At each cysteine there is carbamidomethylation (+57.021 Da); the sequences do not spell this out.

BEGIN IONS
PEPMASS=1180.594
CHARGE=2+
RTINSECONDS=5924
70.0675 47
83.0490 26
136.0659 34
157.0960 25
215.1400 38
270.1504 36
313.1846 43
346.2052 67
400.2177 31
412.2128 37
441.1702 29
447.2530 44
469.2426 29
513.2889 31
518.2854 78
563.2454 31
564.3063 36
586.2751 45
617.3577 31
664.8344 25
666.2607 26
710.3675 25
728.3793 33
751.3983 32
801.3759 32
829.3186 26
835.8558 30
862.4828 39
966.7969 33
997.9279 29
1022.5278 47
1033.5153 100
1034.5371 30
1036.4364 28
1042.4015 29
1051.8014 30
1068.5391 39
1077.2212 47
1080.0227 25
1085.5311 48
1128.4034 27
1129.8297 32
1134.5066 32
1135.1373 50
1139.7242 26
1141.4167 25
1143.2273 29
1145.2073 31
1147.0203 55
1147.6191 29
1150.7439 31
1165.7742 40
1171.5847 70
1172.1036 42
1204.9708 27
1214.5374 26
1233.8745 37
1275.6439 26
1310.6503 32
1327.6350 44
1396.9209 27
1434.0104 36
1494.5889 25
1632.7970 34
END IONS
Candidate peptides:
1. VGTTGALQEDIEIGDMIVATGAAK | 0.90
Modifications: none
Chemical formula: C100H170N26O37S
Monoisotopic mass: 2359.1941 Da
Bond coverage: 8 of 23
Protein match: Nucleoside phosphorylase (udp, I3R7U7)
Order taken from the database: V1-G2, T3-Q8, E9-I11, E12-I13, G14-I17, G21-K24
Identified fragments: 1033.5153 = y(11); 518.2854 = y(6); 1171.5847 = prec-18(2+); 346.2052 = y(4); 1085.5311 = b(11); 447.2530 = y(5); 1327.6350 = b(13); 313.1846 = internal-ALQ; 1172.1036 = prec-17(2+); 1632.7970 = y(16); 728.3793 = b(8); 1310.6503 = b(13)-17; 617.3577 = y(7); 469.2426 = b(6)-18; 1275.6439 = y(13); 710.3675 = b(8)-18; 157.0960 = b(2)

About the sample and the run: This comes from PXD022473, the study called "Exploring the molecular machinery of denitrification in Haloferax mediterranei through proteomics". organism=Haloferax mediterranei ATCC 33500. Sample conditions: strain: R-4 (ATCC 33500); material: membrane fraction (detergent micelles); genotype: wild type; treatment: anaerobic with 50 mM nitrate (denitrifying); time: 6 days anaerobic incubation; medium: 20% salt water with 0.5% yeast extract; extract: Triton X-100 solubilised membrane proteins; method: reversed-phase peptide LC, positive ESI QTOF, Auto MS/MS. For digestion, trypsin was used. Spectra were acquired by CID fragmentation.